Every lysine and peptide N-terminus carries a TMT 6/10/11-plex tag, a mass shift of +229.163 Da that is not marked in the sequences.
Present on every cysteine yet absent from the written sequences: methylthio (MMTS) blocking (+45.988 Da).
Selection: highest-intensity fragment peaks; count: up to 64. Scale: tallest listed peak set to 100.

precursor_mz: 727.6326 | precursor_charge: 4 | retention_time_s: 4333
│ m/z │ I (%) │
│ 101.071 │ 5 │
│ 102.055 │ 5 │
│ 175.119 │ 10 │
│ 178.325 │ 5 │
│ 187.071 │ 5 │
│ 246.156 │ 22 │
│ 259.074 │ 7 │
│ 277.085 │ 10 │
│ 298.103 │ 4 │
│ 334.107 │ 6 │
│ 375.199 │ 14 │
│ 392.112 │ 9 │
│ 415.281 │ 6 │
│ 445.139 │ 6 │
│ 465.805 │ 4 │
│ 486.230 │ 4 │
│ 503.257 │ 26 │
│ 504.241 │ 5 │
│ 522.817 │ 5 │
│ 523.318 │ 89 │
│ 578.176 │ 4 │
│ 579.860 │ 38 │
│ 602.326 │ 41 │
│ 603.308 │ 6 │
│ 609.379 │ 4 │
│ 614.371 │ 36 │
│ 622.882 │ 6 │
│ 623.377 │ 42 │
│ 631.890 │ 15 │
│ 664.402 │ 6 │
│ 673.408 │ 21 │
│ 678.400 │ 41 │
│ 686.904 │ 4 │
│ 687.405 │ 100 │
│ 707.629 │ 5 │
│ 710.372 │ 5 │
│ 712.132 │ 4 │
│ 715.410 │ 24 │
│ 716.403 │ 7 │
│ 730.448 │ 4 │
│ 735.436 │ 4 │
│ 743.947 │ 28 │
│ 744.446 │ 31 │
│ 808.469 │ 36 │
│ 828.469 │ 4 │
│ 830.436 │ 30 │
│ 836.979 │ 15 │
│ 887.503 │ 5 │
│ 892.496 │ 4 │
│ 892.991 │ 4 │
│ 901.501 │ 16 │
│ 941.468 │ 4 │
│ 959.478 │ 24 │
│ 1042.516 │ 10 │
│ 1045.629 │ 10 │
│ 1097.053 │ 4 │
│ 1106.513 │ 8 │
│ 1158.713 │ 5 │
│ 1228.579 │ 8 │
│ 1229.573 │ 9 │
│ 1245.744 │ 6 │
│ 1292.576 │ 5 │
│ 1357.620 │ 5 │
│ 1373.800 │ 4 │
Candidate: KLETDISQIQ(+0.98)GEM(+15.99)EDIVQEAR (confident, 98%)
Calculated monoisotopic mass: 2906.4949 Da
Mass error: +2.2 ppm
Share of listed intensity explained: 87%
Backbone bonds with an ion: 18 of 20
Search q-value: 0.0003
Observed mass: 2906.501 Da
What each peak is: 101.071 is imm Q, 102.055 is imm E, 175.119 is y1, 187.071 is internal Q(+0.98)G, 246.156 is y2, 259.074 is internal EM(+15.99)-H2O, 277.085 is internal EM(+15.99), 334.107 is internal GEM(+15.99), 375.199 is y3, 392.112 is internal M(+15.99)ED, 415.281 is b3++, 465.805 is b4++, 486.230 is y4-NH3, 503.257 is y4, 523.318 is b5++, 579.860 is b6++, 602.326 is y5, 614.371 is b7-H2O++, 623.377 is b7++, 678.400 is b8-H2O++, 687.405 is b8++, 715.410 is y6, 735.436 is b9-NH3++, 743.947 is b9++, 744.446 is b9++ iso1, 808.469 is b10++, 828.469 is b11-NH3++, 830.436 is y7, 836.979 is b11++, 892.496 is b12-H2O++, 892.991 is b12-NH3++, 901.501 is b12++, 941.468 is y8-H2O, 959.478 is y8, 1042.516 is y9-CH4SO, 1045.629 is b5, 1097.053 is b15++, 1106.513 is y9, 1158.713 is b6, 1228.579 is y11-CH4SO, 1229.573 is y11-CH4SO iso1, 1245.744 is b7, 1292.576 is y11, 1357.620 is y12-CH4SO, 1373.800 is b8

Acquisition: The sample comes from Mus musculus. Sample conditions: strain: C57BL/6J; material: quadriceps muscle; extract: TiO2 phosphopeptide enrichment (acetyl-lysine flow-through); sex: male; mixed groups: young, aged, aged + Corylin, pooled reference. Proteins were cut into peptides with trypsin. MS used: Orbitrap Fusion Lumos.